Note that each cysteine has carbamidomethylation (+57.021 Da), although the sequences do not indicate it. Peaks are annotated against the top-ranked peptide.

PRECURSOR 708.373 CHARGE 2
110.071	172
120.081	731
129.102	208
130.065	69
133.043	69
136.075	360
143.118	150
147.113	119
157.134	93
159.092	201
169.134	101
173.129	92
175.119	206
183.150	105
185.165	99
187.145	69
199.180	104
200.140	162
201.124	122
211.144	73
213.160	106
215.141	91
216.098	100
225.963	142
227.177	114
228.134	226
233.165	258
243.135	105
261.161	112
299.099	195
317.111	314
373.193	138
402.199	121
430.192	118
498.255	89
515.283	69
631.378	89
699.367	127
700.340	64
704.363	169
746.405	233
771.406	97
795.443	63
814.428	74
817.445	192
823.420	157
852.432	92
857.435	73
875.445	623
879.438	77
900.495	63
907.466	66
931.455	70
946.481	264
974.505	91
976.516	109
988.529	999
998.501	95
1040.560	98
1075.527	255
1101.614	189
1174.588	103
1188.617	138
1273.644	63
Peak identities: 175.119 -> y1 +R; 704.363 -> y6; 817.445 -> y7 +I; 946.481 -> y8 +E; 1075.527 -> y9 +E; 1188.617 -> y10 +L; 228.134 -> b3 +GGI; 823.420 -> b8-H2O; 200.140 -> a3; 699.367 -> parent-H2O^2
Candidate sequences:
1) GGILEEIEDLTAR | 99%
Intensity explained: 18%
Precursor neutral mass: 1414.731 Da

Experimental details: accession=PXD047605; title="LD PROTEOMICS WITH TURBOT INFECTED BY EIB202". This one is from Scophthalmus maximus. Sample conditions: material: liver lipid droplets; time: 48 hours post-injection; treatment: PBS injection (control). The protease here was trypsin. The instrument was Q Exactive HF, and the fragmentation method was HCD.